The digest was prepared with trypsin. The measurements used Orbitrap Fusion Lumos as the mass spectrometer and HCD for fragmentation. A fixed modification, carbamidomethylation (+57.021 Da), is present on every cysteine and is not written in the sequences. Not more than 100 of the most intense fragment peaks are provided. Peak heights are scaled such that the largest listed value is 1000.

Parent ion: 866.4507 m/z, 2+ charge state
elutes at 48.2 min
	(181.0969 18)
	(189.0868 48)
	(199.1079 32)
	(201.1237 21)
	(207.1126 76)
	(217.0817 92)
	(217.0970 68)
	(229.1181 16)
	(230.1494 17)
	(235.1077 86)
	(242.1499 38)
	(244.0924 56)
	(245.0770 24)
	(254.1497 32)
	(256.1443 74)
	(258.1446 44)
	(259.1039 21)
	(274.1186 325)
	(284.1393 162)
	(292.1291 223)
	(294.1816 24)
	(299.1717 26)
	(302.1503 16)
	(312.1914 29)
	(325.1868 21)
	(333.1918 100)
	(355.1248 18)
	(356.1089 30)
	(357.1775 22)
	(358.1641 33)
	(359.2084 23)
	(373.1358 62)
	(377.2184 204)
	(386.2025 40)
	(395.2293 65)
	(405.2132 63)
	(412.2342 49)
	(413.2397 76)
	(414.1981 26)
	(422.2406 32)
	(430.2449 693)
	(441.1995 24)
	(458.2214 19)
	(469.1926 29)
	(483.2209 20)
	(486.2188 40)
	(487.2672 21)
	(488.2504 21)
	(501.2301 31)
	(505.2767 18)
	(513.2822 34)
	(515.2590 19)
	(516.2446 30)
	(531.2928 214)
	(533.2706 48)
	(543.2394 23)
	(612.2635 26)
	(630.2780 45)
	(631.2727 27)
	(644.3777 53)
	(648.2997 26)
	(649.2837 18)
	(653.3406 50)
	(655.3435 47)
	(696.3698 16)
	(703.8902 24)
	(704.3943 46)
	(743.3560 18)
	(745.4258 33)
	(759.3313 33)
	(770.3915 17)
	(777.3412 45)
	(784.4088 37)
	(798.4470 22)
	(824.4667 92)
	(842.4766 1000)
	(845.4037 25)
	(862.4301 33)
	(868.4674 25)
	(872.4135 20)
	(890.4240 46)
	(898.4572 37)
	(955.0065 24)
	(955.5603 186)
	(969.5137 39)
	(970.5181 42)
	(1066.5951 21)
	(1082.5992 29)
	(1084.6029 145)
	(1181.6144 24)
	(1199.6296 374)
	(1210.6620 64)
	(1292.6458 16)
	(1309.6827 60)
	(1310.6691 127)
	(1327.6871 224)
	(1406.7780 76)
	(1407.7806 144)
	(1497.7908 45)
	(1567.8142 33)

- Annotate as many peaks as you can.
  y7 (842.4766), y3 (430.2449), y10 (1199.6296), b3-H2O (274.1186), y11 (1327.6871), b3 (292.1291), y4 (531.2928), a4 (377.2184), y8 (955.5603), int(PW) (284.1393), y9 (1084.6029), y11-NH3 (1310.6691), y2 (333.1918), int(DE-CO) (217.0817), y7-H2O (824.4667), b2 (235.1077), int(PTLT) (413.2397), a2 (207.1126), int(PW-CO) (256.1443), b2-H2O (217.0970), b4 (405.2132), int(QDE) (373.1358), y11-H2O (1309.6827), int(QD) (244.0924), y5 (644.3777), y3-H2O (412.2342), b5 (533.2706), y11-H2O++ (655.3435), b8 (890.4240), y13 (1497.7908), b7 (777.3412), int(SGL) (258.1446), int(LQDE) (486.2188), int(SGLQ) (386.2025), int(LQ) (242.1499), y14-NH3++ (784.4088), y4-H2O (513.2822), b7-H2O (759.3313), y6 (745.4258), a8 (862.4301), int(PT) (199.1079), b5-NH3 (516.2446), int(IPT) (312.1914), b6-NH3 (631.2727), int(GLQD) (414.1981), int(GLQ) (299.1717), b6 (648.2997), int(DE) (245.0770), y10-H2O (1181.6144), int(IPT-H2O) (294.1816), int(LQD) (357.1775), y9-H2O (1066.5951), b8-H2O (872.4135), b5-H2O (515.2590), int(QDE-H2O) (355.1248), int(PT-H2O) (181.0969), a5 (505.2767), int(PTLTPW) (696.3698)

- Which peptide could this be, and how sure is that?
  FSGLQDEIPTLTPWK, almost certain, 99%

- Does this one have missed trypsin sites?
  Zero missed sites.